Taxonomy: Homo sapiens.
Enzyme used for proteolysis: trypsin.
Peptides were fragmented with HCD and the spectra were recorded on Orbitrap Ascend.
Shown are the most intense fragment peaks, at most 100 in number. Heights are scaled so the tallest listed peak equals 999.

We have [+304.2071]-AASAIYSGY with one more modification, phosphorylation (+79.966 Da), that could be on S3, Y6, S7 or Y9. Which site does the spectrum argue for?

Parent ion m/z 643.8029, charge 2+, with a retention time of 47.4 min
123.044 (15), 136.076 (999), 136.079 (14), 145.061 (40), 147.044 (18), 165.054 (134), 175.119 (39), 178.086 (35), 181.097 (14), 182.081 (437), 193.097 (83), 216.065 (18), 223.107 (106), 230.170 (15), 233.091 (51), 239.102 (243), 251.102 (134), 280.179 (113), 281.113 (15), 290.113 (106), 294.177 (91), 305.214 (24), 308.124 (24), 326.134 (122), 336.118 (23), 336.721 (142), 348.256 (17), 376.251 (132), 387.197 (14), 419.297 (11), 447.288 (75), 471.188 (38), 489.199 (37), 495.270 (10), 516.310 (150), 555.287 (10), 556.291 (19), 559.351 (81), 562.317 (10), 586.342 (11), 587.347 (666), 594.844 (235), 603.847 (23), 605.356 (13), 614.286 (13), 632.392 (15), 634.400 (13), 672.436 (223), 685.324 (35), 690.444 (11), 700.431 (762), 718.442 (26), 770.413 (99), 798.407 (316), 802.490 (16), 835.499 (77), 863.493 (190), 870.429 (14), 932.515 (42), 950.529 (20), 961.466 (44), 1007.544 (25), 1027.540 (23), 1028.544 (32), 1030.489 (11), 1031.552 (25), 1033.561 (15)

S3 accounts for y4 at 489.199, b4 at 685.324 and b5 at 798.407, which Y6 cannot do. Evidence: y3 at 326.134, b5 at 798.407 and b6 at 961.466. Fits S3. Does not fit S7. There is a fit between y1 at 182.081, y2 at 239.102 and b5 at 798.407 and S3, and none between y1 at 182.081, y2 at 239.102 and b5 at 798.407 and Y9. The modification is placed on S3, which gives [+304.2071]-AAS[+79.9663]AIYSGY.

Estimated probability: 99%
Ions assigned: 136.076 (Imm-Y), 145.061 (SG internal), 182.081 (y1), 223.107 (YS-CO internal), 233.091 (YS-H2O internal), 239.102 (y2), 251.102 (YS internal), 305.214 (whole tag), 308.124 (y3-H2O), 326.134 (y3), 348.256 (a1), 376.251 (b1), 419.297 (a2), 447.288 (b2), 471.188 (y4-H2O), 489.199 (y4), 516.310 (b3-H3PO4), 587.347 (b4-H3PO4), 614.286 (b3), 685.324 (b4), 700.431 (b5-H3PO4), 770.413 (a5), 798.407 (b5), 863.493 (b6-H3PO4), 950.529 (b7-H3PO4), 961.466 (b6), 1007.544 (b8-H3PO4), 1030.489 (b7-H2O)